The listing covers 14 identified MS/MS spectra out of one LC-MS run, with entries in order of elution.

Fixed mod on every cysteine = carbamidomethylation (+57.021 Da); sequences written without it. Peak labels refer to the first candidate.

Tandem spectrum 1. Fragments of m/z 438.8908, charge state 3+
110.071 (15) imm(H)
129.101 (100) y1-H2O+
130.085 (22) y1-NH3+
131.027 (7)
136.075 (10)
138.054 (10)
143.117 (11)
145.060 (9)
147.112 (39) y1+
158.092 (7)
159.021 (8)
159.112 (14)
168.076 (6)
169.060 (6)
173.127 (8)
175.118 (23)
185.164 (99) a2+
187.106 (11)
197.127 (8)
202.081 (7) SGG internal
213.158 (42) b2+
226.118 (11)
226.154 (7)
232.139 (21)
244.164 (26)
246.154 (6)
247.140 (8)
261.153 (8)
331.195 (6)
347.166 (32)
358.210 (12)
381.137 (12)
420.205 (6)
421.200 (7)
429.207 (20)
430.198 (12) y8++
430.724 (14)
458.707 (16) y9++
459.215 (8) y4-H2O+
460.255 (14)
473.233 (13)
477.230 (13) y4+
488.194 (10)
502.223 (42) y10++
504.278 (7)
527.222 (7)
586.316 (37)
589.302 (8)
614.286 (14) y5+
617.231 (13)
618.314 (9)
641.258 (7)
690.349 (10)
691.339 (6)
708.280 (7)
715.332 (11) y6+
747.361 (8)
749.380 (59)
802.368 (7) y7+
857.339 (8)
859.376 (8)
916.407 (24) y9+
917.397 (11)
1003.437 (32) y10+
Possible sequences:
#1 VLVSGGSTHNSEK 99%
Share of listed intensity explained: 47%; Backbone bonds with an ion: 9 of 12; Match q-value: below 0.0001; Organism: Homo sapiens

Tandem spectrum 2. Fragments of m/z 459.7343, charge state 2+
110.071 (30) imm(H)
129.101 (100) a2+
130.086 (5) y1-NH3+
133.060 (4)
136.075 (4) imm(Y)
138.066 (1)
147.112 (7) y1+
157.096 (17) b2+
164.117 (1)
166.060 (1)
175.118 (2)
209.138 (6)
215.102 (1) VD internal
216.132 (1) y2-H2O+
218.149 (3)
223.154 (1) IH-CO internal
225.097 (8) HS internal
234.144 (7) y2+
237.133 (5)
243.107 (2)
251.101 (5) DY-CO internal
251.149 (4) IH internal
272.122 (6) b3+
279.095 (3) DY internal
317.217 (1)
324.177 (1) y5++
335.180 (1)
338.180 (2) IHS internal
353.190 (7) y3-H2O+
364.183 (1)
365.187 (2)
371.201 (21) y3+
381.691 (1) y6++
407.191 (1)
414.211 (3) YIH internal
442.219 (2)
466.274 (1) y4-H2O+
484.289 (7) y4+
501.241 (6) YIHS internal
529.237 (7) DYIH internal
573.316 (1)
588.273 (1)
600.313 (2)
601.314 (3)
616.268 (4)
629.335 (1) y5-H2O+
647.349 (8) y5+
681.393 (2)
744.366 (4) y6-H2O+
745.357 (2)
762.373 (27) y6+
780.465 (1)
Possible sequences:
#1 GVDYIHSK 99%
Share of listed intensity explained: 86%; Backbone bonds with an ion: 6 of 7; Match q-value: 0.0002; Organism: Homo sapiens

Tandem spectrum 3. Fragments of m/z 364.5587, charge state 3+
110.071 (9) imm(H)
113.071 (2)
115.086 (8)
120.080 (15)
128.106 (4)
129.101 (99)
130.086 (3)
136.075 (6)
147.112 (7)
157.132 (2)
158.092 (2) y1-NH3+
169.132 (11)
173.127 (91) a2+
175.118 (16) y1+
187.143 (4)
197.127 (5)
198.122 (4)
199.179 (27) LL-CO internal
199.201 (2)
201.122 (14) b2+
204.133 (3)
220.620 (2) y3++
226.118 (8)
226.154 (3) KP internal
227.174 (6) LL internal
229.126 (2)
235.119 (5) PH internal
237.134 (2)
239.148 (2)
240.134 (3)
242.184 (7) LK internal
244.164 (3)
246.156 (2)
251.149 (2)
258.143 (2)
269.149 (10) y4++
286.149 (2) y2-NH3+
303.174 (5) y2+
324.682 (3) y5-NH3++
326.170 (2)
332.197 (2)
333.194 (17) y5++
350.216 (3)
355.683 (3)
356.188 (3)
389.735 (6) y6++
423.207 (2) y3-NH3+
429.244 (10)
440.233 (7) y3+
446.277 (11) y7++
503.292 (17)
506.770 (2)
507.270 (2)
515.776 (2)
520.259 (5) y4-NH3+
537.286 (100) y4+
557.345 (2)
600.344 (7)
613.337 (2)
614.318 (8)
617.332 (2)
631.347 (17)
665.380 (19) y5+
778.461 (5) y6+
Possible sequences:
#1 SLLLKPHQR 99%
Share of listed intensity explained: 57%; Backbone bonds with an ion: 7 of 8; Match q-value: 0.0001; Organism: Homo sapiens

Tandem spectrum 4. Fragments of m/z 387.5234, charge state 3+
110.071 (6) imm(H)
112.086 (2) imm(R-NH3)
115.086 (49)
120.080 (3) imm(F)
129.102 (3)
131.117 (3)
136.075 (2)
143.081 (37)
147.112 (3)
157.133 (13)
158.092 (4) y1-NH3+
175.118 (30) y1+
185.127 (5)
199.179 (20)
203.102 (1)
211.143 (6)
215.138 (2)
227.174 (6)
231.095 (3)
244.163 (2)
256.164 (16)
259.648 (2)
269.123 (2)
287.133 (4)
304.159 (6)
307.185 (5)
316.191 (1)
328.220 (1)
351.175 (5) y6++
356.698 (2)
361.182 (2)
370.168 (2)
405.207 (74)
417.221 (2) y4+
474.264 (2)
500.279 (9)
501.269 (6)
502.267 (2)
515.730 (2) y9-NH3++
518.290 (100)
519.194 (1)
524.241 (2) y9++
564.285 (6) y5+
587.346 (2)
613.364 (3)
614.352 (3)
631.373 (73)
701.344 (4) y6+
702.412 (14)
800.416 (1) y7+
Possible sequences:
#1 LCSVHFQGGR 90%
Share of listed intensity explained: 12%; Backbone bonds with an ion: 6 of 9; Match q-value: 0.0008; Organism: Homo sapiens

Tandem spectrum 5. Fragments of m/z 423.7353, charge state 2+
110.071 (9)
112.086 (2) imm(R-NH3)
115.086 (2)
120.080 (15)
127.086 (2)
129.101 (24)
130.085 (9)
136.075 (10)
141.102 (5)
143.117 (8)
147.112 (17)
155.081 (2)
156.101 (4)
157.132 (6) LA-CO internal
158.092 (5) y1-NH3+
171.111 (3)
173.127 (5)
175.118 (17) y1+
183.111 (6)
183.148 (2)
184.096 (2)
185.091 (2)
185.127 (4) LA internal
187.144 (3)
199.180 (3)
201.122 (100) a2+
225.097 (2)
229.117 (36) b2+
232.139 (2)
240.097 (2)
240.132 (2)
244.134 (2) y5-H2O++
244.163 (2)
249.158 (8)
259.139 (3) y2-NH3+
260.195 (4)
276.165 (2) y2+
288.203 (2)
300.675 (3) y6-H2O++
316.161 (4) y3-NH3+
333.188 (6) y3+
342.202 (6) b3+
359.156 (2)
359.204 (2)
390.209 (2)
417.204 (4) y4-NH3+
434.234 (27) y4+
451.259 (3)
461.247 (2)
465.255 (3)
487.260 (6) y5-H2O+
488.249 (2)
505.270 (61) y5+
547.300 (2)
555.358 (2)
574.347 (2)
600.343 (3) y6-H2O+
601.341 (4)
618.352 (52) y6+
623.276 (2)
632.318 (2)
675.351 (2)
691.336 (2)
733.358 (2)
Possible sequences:
#1 DLLATGTR 99%
Share of listed intensity explained: 65%; Backbone bonds with an ion: 6 of 7; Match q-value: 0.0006; Organism: Homo sapiens

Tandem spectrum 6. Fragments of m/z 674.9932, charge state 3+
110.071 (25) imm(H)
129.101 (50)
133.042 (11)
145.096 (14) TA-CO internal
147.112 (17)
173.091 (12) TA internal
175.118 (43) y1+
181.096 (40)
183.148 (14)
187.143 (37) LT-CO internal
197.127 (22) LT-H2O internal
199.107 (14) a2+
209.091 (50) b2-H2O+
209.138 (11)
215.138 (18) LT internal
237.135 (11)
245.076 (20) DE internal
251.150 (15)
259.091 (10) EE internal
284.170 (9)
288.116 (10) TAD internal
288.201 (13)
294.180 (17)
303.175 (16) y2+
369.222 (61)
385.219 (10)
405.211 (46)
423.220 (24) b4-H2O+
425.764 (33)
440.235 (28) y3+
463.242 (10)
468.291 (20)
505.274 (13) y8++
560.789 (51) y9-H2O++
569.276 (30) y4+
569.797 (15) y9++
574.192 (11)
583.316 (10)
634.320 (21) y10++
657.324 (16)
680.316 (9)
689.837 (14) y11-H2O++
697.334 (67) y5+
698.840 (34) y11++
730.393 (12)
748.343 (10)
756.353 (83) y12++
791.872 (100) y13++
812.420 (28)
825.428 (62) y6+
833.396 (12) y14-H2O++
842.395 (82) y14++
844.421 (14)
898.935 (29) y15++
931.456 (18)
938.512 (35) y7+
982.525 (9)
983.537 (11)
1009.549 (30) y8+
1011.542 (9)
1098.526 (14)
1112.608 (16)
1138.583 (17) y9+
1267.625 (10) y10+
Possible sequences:
#1 EPLTADEEEALKQEHQR 99%
Share of listed intensity explained: 65%; Backbone bonds with an ion: 15 of 16; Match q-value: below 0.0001; Organism: Homo sapiens

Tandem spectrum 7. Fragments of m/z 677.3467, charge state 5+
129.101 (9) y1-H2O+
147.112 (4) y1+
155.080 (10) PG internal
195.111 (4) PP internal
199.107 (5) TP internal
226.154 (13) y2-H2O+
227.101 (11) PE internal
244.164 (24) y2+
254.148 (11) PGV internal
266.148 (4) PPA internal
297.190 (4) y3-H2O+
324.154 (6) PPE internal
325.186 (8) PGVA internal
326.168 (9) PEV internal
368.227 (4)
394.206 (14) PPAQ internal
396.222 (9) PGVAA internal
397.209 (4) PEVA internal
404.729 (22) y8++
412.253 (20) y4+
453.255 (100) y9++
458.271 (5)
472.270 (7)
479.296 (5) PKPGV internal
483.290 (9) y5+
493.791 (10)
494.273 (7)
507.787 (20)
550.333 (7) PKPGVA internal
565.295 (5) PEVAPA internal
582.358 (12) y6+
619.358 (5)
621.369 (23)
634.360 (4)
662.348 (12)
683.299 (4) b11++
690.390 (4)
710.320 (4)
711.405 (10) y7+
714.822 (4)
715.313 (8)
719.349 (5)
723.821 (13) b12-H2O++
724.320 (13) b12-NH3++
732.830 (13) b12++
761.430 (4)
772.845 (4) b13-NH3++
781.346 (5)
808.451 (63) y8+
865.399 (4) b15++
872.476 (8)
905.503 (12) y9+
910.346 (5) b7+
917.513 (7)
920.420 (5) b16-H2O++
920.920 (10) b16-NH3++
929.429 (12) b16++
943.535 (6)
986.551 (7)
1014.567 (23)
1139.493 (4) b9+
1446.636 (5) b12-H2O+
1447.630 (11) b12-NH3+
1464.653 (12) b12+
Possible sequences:
#1 QEQHEEEKTPEVPPAQPKPGVAAPPEVAPAPK 90%
Share of listed intensity explained: 75%; Backbone bonds with an ion: 14 of 31; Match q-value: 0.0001; Organism: Homo sapiens

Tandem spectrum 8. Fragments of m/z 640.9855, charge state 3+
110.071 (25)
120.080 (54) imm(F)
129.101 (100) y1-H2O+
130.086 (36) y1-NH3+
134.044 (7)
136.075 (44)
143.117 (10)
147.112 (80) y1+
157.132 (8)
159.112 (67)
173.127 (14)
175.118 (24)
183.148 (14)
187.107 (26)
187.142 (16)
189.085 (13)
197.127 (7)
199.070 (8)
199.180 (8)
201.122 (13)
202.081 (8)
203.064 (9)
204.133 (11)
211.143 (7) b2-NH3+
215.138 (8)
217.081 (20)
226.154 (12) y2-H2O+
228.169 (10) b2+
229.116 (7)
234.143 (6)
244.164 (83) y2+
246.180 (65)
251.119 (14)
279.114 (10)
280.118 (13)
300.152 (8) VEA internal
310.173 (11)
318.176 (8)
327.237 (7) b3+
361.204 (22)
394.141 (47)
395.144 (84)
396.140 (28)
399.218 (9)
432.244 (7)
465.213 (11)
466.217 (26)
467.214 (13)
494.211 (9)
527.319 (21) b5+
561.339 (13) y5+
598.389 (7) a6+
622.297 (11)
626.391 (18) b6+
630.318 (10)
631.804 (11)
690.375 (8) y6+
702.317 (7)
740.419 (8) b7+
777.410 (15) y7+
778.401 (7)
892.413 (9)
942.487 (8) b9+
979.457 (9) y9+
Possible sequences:
#1 KVVEAVNSDSDSEFGIPK 99%
Share of listed intensity explained: 38%; Backbone bonds with an ion: 11 of 17; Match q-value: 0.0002; Organism: Homo sapiens

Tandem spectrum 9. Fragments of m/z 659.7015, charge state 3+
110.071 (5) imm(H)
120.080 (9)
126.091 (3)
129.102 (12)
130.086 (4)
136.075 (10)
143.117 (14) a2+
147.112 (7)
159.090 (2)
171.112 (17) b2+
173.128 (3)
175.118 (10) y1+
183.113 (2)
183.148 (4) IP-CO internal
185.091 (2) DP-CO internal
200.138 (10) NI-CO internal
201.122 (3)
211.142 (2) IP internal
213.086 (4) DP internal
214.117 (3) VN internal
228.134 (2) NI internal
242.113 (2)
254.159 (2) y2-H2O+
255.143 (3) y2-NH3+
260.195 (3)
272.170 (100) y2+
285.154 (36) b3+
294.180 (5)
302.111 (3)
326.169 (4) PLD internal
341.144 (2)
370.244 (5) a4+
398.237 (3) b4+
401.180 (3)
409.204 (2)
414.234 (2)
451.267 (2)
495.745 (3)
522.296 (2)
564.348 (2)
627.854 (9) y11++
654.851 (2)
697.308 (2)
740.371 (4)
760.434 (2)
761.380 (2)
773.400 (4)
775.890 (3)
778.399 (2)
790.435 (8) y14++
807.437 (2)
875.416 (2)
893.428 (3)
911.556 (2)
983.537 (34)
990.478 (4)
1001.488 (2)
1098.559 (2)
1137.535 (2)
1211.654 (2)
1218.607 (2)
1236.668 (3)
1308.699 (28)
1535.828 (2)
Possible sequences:
#1 AVNIPLDPLPGHPLRDPR 90%
Share of listed intensity explained: 55%; Backbone bonds with an ion: 6 of 17; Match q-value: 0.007; Organism: Homo sapiens

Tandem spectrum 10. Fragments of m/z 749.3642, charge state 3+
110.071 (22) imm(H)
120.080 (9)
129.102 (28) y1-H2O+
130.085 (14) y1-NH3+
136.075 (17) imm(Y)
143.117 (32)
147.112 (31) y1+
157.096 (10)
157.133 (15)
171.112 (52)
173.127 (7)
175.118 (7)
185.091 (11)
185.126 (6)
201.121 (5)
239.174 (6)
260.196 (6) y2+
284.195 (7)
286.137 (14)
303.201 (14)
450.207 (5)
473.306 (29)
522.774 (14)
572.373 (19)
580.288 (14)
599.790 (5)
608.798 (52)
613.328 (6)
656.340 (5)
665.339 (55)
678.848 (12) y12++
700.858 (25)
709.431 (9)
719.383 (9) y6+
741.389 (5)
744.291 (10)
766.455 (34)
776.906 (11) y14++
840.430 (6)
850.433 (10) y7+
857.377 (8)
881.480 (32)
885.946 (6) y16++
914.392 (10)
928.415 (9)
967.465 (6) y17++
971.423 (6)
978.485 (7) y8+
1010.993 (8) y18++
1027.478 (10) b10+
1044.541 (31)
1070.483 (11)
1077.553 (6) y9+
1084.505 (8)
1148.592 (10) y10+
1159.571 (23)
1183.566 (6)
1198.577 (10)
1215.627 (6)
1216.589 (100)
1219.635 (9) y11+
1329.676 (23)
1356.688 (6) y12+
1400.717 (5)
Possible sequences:
#1 AGPSYSMPVHAAVQMTTEQLK 99%
Share of listed intensity explained: 23%; Backbone bonds with an ion: 13 of 20; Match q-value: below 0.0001; Organism: Homo sapiens

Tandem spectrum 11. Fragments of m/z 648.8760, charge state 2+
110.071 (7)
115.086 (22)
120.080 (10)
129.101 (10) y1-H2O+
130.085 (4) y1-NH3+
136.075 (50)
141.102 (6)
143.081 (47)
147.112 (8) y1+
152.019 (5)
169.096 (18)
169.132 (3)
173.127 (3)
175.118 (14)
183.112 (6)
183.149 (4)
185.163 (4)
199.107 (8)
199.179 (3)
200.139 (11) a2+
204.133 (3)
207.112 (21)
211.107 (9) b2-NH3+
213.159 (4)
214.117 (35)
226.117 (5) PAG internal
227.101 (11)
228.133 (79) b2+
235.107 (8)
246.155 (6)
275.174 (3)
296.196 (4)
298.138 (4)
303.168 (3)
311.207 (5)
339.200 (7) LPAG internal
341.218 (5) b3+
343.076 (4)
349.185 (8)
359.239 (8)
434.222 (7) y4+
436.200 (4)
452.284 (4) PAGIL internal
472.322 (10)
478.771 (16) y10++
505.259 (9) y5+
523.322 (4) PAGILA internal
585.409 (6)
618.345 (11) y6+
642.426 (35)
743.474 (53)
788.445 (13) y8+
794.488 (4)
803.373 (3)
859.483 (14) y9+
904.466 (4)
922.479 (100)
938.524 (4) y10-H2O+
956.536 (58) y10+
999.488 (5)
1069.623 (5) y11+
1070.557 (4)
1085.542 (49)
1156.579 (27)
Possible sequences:
#1 INLPAGILATGEK 99%
Share of listed intensity explained: 31%; Backbone bonds with an ion: 8 of 12; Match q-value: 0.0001; Organism: Homo sapiens

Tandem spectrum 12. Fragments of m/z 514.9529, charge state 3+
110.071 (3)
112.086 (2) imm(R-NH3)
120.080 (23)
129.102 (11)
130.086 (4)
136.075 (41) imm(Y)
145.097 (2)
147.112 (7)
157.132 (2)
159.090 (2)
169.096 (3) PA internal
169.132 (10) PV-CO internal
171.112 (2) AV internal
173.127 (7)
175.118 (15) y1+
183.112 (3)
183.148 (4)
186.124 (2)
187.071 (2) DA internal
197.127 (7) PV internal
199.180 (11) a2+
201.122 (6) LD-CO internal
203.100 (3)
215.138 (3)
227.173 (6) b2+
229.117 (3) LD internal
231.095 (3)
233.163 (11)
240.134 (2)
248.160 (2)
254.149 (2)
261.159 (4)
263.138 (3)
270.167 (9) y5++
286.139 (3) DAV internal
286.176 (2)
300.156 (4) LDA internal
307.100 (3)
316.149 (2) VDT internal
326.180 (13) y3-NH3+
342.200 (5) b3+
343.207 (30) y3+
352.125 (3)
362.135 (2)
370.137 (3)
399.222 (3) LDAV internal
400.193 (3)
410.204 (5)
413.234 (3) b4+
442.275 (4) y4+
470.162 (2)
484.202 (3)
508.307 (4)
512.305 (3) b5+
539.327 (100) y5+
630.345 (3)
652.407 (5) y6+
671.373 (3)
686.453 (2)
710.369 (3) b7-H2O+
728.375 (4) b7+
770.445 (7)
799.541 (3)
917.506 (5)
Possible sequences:
#1 LLDAVDTYIPVPAR 99%
Share of listed intensity explained: 66%; Backbone bonds with an ion: 10 of 13; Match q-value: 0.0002; Organism: Homo sapiens

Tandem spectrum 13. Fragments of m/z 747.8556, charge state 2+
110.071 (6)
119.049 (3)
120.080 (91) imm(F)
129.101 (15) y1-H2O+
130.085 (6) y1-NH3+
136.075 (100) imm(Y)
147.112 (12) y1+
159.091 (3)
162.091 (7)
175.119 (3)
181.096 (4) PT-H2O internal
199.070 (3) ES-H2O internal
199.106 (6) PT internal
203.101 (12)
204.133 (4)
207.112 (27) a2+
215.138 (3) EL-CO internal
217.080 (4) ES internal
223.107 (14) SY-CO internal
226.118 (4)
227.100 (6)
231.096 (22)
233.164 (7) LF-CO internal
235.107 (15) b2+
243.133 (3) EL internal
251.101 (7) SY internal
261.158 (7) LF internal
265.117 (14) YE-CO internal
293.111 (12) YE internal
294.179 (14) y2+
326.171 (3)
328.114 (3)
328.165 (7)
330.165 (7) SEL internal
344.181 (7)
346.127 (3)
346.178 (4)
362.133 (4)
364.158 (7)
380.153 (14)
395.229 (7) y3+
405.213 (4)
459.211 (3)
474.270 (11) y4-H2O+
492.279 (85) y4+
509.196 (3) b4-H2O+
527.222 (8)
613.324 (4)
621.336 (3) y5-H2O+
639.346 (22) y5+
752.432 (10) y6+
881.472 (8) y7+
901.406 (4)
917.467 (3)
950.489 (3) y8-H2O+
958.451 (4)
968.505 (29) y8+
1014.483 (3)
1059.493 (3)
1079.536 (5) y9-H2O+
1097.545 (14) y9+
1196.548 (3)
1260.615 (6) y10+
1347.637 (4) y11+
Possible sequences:
#1 FSYESELFPTFK 99%
Share of listed intensity explained: 78%; Backbone bonds with an ion: 11 of 11; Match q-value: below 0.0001; Organism: Homo sapiens

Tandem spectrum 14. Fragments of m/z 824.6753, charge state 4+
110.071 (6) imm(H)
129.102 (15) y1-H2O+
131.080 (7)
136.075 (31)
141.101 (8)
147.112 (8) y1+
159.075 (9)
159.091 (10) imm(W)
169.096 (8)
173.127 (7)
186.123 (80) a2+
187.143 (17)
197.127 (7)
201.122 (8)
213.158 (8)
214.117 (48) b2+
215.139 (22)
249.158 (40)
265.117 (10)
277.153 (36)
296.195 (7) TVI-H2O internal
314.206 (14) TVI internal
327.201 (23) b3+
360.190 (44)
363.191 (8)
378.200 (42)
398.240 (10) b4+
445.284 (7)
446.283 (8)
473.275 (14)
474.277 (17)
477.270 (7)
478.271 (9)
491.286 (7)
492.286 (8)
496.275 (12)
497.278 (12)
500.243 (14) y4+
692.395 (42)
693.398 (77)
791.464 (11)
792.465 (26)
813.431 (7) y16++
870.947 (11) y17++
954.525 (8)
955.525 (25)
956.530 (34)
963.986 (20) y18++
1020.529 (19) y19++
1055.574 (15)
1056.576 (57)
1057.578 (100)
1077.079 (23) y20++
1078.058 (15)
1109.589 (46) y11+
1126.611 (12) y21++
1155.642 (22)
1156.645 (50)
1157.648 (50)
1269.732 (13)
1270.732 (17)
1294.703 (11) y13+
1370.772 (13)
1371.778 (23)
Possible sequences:
#1 NVLASASADNTVILWDMSLGKPAASLAVHTDK 90%
Share of listed intensity explained: 28%; Backbone bonds with an ion: 13 of 31; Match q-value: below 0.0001; Organism: Homo sapiens

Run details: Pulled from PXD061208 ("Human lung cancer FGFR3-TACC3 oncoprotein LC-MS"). Sample species: Homo sapiens. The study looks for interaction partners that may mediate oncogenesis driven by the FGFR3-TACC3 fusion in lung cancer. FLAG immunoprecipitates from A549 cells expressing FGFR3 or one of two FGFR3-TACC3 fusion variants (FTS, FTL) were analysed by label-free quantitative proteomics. RIPA lysis, anti-FLAG M2 bead immunoprecipitation, FASP trypsin digestion; nanoLC (C18, 60 min gradient) on Orbitrap Exploris 480 with FAIMS (-40/-60 V), DDA HCD, label-free. Experimental condition: strain: A549; material: cell lysate immunoprecipitate; extract: anti-FLAG immunoprecipitation. Enzymatic digestion was performed using trypsin. Instrument: Orbitrap Exploris 480, HCD.